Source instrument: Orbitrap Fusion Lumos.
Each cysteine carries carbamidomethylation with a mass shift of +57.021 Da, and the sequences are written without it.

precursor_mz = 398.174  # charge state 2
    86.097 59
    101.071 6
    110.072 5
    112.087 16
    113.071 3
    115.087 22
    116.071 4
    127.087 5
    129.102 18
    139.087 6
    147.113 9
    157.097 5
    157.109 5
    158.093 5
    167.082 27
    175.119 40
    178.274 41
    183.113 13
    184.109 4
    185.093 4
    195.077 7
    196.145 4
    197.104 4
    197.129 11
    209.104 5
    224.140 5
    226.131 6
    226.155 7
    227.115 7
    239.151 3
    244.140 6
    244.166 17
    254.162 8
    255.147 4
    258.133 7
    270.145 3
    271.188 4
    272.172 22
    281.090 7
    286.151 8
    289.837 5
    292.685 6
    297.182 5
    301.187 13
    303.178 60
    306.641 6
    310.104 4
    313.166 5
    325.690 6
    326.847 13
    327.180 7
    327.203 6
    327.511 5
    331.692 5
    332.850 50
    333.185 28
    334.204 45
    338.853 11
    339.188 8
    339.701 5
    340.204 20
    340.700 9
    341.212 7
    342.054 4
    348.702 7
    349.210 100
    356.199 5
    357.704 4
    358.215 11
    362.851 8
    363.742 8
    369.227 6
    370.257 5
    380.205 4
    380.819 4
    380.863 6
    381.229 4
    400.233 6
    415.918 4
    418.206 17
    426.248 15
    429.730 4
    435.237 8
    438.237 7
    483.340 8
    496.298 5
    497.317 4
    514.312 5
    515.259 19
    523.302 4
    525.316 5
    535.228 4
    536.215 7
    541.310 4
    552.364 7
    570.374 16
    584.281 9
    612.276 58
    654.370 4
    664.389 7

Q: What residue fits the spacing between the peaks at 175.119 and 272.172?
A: Gap of 97.053 observed, consistent with residue mass 97.053 for proline (P).

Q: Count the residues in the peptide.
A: Residue count: 7.

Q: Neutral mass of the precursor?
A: Neutral mass: 794.333 Da; formula: (m/z − 1.00728) × 2.

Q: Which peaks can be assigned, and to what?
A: 86.097: imm. L/I, 175.119: y1, 272.172: y2, 515.259: y5, 112.087: imm. R-NH3, 183.113: b2-H3PO4, 584.281: y6-H3PO4, 254.162: y2-H2O, 281.090: b2, 258.133: y5++, 157.109: y1-H2O, 158.093: y1-NH3, 255.147: y2-NH3

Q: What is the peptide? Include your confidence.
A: LS[Phospho]GEGPR
Confidence in the match: firm
Other candidates: -

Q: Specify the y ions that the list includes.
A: y1, y2 and y5.

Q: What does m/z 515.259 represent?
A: m/z: 515.259 | Ion: y5 | Description: the last 5 residues (GEGPR), charge 1+

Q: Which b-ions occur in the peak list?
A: b2.